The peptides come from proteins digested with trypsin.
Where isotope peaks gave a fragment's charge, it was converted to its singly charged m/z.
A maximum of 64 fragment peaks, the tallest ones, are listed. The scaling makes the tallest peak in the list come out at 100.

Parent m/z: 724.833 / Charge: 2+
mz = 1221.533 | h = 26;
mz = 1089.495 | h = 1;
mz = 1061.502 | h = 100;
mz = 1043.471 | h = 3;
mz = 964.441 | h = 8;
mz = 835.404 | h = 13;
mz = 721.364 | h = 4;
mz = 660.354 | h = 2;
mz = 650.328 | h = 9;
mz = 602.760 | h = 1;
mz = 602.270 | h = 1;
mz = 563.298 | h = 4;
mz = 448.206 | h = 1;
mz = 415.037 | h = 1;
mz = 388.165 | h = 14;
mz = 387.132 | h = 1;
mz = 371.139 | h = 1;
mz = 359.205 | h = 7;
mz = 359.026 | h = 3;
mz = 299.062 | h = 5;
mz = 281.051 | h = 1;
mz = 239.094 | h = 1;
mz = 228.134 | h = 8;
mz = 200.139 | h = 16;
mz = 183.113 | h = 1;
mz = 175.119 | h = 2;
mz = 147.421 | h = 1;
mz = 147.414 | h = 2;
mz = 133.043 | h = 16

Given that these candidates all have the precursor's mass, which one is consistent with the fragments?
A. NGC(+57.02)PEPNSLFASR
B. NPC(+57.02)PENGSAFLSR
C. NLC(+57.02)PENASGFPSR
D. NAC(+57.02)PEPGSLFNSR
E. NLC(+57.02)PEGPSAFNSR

Answer C: NLC(+57.02)PENASGFPSR.

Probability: 99%
Fragment matches: imm(C(cam)) (133.043) | y1 (175.119) | a2 (200.139) | b2 (228.134) | y3 (359.205) | b3-NH3 (371.139) | internal-C(+57.02)PE (387.132) | b3 (388.165) | y5 (563.298) | y11-H2O²⁺ (602.270) | y11-NH3²⁺ (602.760) | y6 (650.328) | y7 (721.364) | y8 (835.404) | y9 (964.441) | y10 (1061.502) | y11 (1221.533)